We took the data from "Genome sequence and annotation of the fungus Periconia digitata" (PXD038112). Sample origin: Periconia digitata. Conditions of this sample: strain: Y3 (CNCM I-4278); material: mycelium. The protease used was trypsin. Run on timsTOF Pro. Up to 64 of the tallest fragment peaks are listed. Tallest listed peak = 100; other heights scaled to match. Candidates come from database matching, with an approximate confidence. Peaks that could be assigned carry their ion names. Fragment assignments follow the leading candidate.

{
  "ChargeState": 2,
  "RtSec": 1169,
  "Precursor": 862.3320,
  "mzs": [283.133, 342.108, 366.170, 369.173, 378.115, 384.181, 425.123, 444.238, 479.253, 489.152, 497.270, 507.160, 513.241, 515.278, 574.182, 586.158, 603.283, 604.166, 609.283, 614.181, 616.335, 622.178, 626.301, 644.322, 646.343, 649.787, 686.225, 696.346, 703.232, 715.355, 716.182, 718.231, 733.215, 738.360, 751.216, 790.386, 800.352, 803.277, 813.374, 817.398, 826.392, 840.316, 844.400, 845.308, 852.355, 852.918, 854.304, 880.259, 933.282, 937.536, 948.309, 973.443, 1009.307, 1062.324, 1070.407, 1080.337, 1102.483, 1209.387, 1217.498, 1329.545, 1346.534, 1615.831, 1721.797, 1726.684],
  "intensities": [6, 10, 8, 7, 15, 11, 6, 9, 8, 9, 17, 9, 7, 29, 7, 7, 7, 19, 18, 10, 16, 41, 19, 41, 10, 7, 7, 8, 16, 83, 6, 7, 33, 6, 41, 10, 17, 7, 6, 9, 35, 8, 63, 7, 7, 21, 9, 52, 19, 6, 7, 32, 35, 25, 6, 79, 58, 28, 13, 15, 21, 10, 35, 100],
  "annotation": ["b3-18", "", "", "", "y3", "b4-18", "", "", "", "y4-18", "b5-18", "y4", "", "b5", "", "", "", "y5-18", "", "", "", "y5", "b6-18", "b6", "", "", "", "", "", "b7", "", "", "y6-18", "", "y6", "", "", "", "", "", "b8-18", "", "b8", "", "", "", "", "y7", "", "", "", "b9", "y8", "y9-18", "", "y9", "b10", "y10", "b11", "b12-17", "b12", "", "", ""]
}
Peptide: AQTTLEAEEEDEDDE 99%
Chemical formula: C67H102N16O37 | Calculated mass: 1722.6592 Da | Mass error: -5.6 ppm | Bond coverage: 8 of 14 | Protein match: 40S ribosomal protein S19 (PDIGIT_LOCUS10971, A0A9W4UKX2) | Protein positions: 136-150 | Organism: Periconia digitata | Order not fixed by the main ion series: A1-L5, D13-E15